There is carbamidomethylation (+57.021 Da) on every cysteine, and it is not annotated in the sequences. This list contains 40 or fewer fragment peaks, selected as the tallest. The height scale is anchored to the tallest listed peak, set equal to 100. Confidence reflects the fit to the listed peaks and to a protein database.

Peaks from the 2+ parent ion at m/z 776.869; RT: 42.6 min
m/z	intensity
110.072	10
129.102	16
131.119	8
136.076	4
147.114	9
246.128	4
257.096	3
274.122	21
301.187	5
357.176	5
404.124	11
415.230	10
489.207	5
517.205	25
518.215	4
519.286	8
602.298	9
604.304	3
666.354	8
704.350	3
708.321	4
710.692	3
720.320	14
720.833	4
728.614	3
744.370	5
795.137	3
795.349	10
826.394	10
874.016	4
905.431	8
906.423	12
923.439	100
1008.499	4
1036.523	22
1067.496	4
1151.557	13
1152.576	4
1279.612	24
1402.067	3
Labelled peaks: 147.114 [y1] | 519.286 [y4] | 666.354 [y5] | 826.394 [y6] | 923.439 [y7] | 1036.523 [y8] | 1151.557 [y9] | 1279.612 [y10] | 720.320 [y11(2+)] | 274.122 [b2] | 517.205 [b4] | 129.102 [y1-H2O] | 415.230 [y3-NH3] | 905.431 [y7-H2O] | 906.423 [y7-NH3] | 246.128 [a2] | 357.176 [int(QDL)] | 404.124 [int(CQD)]
Interpretation: LCQDLPCFSREK (99%)
Modified residues: only the fixed ones
Formula: C65H105N19O21S2
Calculated monoisotopic mass: 1551.7174 Da
Protein match: Histone acetyltransferase type B catalytic subunit (HAT1, O14929)
Species: Homo sapiens
Residues the ladder does not order: S9-E11

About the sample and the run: Taxon: Homo sapiens. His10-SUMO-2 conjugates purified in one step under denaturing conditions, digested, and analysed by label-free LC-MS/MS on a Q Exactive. Experimental condition: strain: U2OS; treatment: hydroxyurea; time: 24 h; extract: His10-SUMO-2 conjugate purification (denaturing). Protease used: trypsin. Fragmentation technique: HCD.